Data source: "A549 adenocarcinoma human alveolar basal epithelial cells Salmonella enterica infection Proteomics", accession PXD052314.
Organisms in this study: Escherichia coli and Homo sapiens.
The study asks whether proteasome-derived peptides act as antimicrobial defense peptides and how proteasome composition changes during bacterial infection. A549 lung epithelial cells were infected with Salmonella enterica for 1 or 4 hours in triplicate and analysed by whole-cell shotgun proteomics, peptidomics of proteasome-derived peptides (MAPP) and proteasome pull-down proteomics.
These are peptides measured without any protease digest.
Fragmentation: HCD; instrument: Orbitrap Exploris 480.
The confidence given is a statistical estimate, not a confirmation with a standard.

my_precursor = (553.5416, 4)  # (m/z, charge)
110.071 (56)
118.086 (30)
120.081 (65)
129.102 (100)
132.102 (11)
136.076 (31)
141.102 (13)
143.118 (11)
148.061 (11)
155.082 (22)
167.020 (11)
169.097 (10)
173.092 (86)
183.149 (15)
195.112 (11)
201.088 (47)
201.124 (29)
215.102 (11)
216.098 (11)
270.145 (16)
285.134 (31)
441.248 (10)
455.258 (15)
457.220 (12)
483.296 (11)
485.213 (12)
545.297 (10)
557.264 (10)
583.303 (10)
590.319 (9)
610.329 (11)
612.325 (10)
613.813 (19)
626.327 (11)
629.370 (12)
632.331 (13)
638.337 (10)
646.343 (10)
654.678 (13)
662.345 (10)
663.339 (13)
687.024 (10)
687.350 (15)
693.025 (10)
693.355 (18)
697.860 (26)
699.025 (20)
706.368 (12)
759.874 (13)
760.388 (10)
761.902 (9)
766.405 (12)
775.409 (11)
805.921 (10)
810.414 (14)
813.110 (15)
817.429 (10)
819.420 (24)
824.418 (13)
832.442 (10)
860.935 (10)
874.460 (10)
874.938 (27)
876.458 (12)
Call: AEFHTELERLPAKDIQTNV [99%]
Mods: none; Molecular formula: C97H155N27O32; Mass error: +1.9 ppm; Explained intensity: 37%; Protein match: 26S proteasome non-ATPase regulatory subunit 8 (PSMD8, P48556); Protein positions: 206-224; Measured neutral mass: 2210.137 Da
Marked peaks: 118.086 y1+ | 817.429 y7+ | 201.088 b2+ | 485.213 b4+ | 557.264 b9++ | 613.813 b10++ | 662.345 b11++ | 697.860 b12++ | 761.902 b13++ | 819.420 b14++ | 215.102 y2-NH3+ | 810.414 b14-H2O++ | 173.092 a2+ | 457.220 a4+ | 110.071 imm H | 120.081 imm F